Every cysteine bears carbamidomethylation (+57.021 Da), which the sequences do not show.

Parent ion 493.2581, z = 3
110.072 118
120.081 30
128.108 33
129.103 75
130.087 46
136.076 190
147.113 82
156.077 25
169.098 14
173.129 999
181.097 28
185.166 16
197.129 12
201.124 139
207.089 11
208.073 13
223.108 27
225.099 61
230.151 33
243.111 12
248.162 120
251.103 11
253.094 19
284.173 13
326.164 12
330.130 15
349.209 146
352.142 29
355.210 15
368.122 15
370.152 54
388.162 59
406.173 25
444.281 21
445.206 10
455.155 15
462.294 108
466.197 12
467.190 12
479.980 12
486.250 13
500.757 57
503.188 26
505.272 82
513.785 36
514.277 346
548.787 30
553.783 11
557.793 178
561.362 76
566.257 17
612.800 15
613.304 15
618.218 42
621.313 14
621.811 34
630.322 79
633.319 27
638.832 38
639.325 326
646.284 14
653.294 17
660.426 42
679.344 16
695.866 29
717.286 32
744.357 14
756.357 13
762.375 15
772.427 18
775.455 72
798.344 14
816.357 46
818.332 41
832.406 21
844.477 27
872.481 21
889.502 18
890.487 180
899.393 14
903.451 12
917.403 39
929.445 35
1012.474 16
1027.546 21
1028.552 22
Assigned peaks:
110.072 → Imm-H
129.103 → y_1-H2O
130.087 → y_1-NH3
136.076 → Imm-Y
147.113 → y_1
173.129 → a_2
201.124 → b_2
207.089 → int SH-H2O
223.108 → int YS-CO
225.099 → int SH
230.151 → y_2-H2O
248.162 → y_2
251.103 → int YS
253.094 → int HN[Deamidated]
330.130 → int N[Deamidated]DV
349.209 → y_3
368.122 → int HN[Deamidated]D
370.152 → int YSH-H2O
388.162 → int YSH
444.281 → y_4-H2O
455.155 → int SHN[Deamidated]D
462.294 → y_4
467.190 → int HN[Deamidated]DV
503.188 → int YSHN[Deamidated]
505.272 → y_9-H2O(2+)
514.277 → y_9(2+)
548.787 → y_10-H2O(2+)
557.793 → y_10(2+)
561.362 → y_5
630.322 → y_11-H2O(2+)
639.325 → y_11(2+)
660.426 → y_6
695.866 → y_12(2+)
775.455 → y_7
818.332 → b_7
872.481 → y_8-H2O
890.487 → y_8
899.393 → b_8-H2O
917.403 → b_8
1027.546 → y_9
1028.552 → y_9 M+1
Best match: SLYSHN[Deamidated]DVVLTTK (0.99)
Theoretical neutral mass: 1476.7460 Da
Bond coverage: 12 of 12
Protein match: DDB1- and CUL4-associated factor 10 (DCAF10, Q5QP82)
Taxon: Homo sapiens
Order not fixed by the main ion series: none

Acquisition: Organism: Homo sapiens. enzyme=trypsin. The fragmentation method was HCD.